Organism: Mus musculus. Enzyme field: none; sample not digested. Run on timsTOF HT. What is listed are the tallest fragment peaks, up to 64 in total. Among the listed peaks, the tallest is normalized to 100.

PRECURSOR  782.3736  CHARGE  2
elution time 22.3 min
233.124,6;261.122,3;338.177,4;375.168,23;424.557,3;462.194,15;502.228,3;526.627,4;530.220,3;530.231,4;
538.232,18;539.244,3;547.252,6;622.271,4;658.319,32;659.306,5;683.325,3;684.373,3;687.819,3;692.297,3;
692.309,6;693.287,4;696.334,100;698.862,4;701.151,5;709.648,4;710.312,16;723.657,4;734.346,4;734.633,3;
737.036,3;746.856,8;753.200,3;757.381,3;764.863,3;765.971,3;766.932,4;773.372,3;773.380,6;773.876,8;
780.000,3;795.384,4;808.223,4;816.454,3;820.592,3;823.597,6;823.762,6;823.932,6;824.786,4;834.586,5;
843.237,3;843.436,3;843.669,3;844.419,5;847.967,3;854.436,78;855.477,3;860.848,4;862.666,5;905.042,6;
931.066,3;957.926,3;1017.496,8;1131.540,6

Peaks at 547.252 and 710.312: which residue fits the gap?
The gap comes to 163.060. The residue that fits is tyrosine (Y), residue mass 163.063.

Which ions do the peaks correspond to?
y4+: 462.19
y6+: 658.32
y7+: 757.38
y8+: 854.44
y9+: 1017.50
y10+: 1131.54
y12++: 696.33
y13++: 746.86
b5+: 547.25
b6+: 710.31
y12-NH3++: 687.82
b5-NH3+: 530.22
b6-H2O+: 692.31
b6-NH3+: 693.29
parent-H2O++: 773.37
int(PY): 261.12
int(PYN): 375.17
int(PYNY): 538.23
int(PYNYPV): 734.35

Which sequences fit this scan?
{"ATPYNYPVPVRDDG": "near certain, 99%"}

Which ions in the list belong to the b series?
b5 and b6.

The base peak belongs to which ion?
The peak at m/z 696.334 comes from y12++, that is, the last 12 residues (PYNYPVPVRDDG), charge 2+.

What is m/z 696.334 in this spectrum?
m/z 696.334, ion y12++, the last 12 residues (PYNYPVPVRDDG), charge 2+.